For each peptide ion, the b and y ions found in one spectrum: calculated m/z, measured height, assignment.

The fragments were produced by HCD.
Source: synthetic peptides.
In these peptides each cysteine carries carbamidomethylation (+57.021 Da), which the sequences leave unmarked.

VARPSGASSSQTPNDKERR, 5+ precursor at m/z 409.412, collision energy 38
175.119,63 [y1]
284.664,10 [b6++]
294.682,50 [y4++]
305.498,10 [y7+++]
320.182,11 [b7++]
331.220,11 [y2]
352.196,8 [y5++]
363.698,21 [b8++]
407.214,9 [b9++]
409.217,27 [y6++]
457.744,100 [y7++]
508.268,14 [y8++]
568.320,6 [b6]
639.357,15 [b7]
726.389,19 [b8]
813.421,13 [b9]
900.453,7 [b10]

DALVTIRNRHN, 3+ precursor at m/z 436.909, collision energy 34
133.061,2 [y1]
187.071,23 [b2]
270.120,7 [y2]
300.155,5 [b3]
348.686,1 [y5++]
405.228,4 [y6++]
426.221,1 [y3]
455.752,44 [y7++]
505.286,100 [y8++]
520.304,1 [b9++]
540.264,2 [y4]
561.828,83 [y9++]
588.833,1 [b10++]
597.347,5 [y10++]
910.497,1 [y7]

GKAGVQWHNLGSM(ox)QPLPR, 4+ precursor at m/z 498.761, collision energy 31
175.119,10 [y1]
186.124,12 [b2]
193.132,1 [y3++]
241.658,11 [y4++]
257.161,4 [b3]
272.172,25 [y2]
385.256,8 [y3]
413.251,2 [b5]
432.727,1 [b8++]
482.309,100 [y4]
489.749,15 [b9++]
527.265,1 [y13+++]
541.309,1 [b6]
546.291,7 [b10++]
574.802,10 [b11++]
618.318,16 [b12++]
691.835,6 [b13++]
755.865,1 [b14++]
864.448,3 [b8]

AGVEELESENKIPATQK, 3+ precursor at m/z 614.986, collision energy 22
129.066,5 [b2]
147.113,2 [y1]
228.134,15 [b3]
272.658,10 [y5++]
357.177,10 [b4]
450.269,3 [y8++]
486.219,6 [b5]
544.309,53 [y5]
558.306,11 [y10++]
593.783,17 [b11++]
599.304,8 [b6]
622.828,20 [y11++]
650.325,16 [b12++]
657.393,3 [y6]
679.370,30 [y12++]
728.346,4 [b7]
734.370,11 [b14++]
743.891,44 [y13++]
808.412,100 [y14++]
815.378,5 [b8]
857.947,13 [y15++]
886.457,17 [y16++]
1186.559,6 [b11]
1299.643,2 [b12]

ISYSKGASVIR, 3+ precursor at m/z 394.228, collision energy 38
175.119,49 [y1]
201.123,6 [b2]
288.203,11 [y2]
365.732,11 [y7++]
387.271,5 [y3]
409.248,6 [y8++]
474.303,14 [y4]
490.780,1 [y9++]
534.296,1 [y10++]
545.341,14 [y5]
602.362,100 [y6]
730.457,17 [y7]
817.489,32 [y8]
980.552,1 [y9]

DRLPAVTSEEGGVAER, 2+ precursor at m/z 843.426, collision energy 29
175.119,21 [y1]
272.135,12 [b2]
304.162,1 [y2]
375.199,1 [y3]
385.219,7 [b3]
553.309,1 [b5]
567.275,1 [y11++]
588.310,14 [y6]
651.320,6 [y13++]
652.378,4 [b6]
707.862,1 [y14++]
717.353,9 [y7]
753.425,3 [b7]
785.913,100 [y15++]
846.395,2 [y8]
933.427,6 [y9]
969.500,5 [b9]
1034.475,11 [y10]
1098.543,8 [b10]
1133.543,6 [y11]
1204.580,3 [y12]
1212.585,6 [b12]
1301.633,26 [y13]
1311.654,5 [b13]
1382.691,1 [b14]
1414.717,10 [y14]
1511.734,9 [b15]

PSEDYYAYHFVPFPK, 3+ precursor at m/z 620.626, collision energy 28
147.113,12 [y1]
185.092,28 [b2]
244.166,100 [y2]
314.135,6 [b3]
391.234,5 [y3]
429.162,17 [b4]
436.245,31 [y7++]
488.287,42 [y4]
517.777,7 [y8++]
553.295,8 [y9++]
563.727,24 [b9++]
587.355,16 [y5]
592.225,9 [b5]
634.827,12 [y10++]
637.262,23 [b10++]
686.796,31 [b11++]
716.358,28 [y11++]
734.424,29 [y6]
735.322,5 [b12++]
755.288,5 [b6]
773.872,21 [y12++]
808.856,14 [b13++]
826.325,8 [b7]
838.393,33 [y13++]
871.482,18 [y7]
881.909,86 [y14++]
989.389,7 [b8]
1034.546,7 [y8]
1105.583,7 [y9]
1268.646,4 [y10]
1372.584,6 [b11]

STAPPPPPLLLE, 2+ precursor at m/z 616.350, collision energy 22
148.060,40 [y1]
189.087,6 [b2]
260.124,16 [b3]
261.145,98 [y2]
357.177,14 [b4]
374.229,13 [y3]
454.230,17 [b5]
551.282,27 [b6]
584.365,7 [y5]
681.418,50 [y6]
778.471,33 [y7]
858.472,33 [b9]
875.524,29 [y8]
971.556,100 [b10]
972.576,91 [y9]
1084.640,19 [b11]

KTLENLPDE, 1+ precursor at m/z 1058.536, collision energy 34
230.150,7 [b2]
263.087,7 [y2]
343.234,12 [b3]
360.140,87 [y3]
472.277,35 [b4]
473.224,16 [y4]
586.320,26 [b5]
699.404,100 [b6]
796.456,4 [b7]
911.483,9 [b8]

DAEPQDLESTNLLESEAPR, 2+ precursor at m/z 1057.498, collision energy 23
175.119,1 [y1]
187.071,1 [b2]
272.172,9 [y2]
316.114,2 [b3]
343.209,6 [y3]
413.167,1 [b4]
472.251,2 [y4]
541.225,2 [b5]
559.283,10 [y5]
656.252,2 [b6]
688.326,8 [y6]
769.336,7 [b7]
801.410,6 [y7]
898.379,8 [b8]
899.945,100 [y16++]
914.494,3 [y8]
964.466,6 [y17++]
985.411,2 [b9]
999.984,1 [y18++]
1028.537,4 [y9]
1086.459,1 [b10]
1129.585,3 [y10]
1200.501,1 [b11]
1216.617,9 [y11]
1313.586,2 [b12]
1345.659,6 [y12]
1426.670,1 [b13]
1458.743,1 [y13]
1555.712,1 [b14]
1573.770,1 [y14]

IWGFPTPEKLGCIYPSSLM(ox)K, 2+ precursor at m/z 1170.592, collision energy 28
147.113,1 [y1]
294.148,1 [y2]
300.171,1 [b2]
357.192,2 [b3]
494.264,1 [y4]
504.261,1 [b4]
678.349,4 [y6]
702.361,1 [b6]
819.915,1 [y14++]
841.412,1 [y7]
918.965,3 [y16++]
992.500,1 [y17++]
1021.010,2 [y18++]
1114.050,3 [y19++]
1171.549,100 [y10]
1386.688,1 [b12]
1499.771,1 [b13]
1662.835,1 [b14]